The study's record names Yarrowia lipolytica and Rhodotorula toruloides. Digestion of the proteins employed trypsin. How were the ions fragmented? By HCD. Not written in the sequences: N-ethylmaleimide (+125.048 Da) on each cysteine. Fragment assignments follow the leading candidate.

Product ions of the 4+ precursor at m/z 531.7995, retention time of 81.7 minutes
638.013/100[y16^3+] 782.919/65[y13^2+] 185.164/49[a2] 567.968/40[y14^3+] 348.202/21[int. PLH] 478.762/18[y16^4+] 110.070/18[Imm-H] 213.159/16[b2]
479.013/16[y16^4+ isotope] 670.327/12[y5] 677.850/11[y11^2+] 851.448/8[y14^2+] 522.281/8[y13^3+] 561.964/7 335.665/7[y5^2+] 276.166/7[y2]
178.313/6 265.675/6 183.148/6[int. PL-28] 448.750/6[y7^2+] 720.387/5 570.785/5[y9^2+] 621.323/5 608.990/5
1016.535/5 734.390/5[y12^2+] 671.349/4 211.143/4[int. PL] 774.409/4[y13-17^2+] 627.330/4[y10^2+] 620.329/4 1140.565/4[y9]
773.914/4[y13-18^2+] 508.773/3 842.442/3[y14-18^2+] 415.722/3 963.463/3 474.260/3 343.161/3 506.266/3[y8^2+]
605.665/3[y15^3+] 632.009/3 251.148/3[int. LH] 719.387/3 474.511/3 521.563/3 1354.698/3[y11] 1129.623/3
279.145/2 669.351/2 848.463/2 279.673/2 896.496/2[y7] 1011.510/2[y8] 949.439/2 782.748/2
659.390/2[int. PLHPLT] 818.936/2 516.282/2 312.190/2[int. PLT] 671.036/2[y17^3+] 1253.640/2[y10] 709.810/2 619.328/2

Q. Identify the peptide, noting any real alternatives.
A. {"LVPLHPLTIEDILHQETR": 0.99}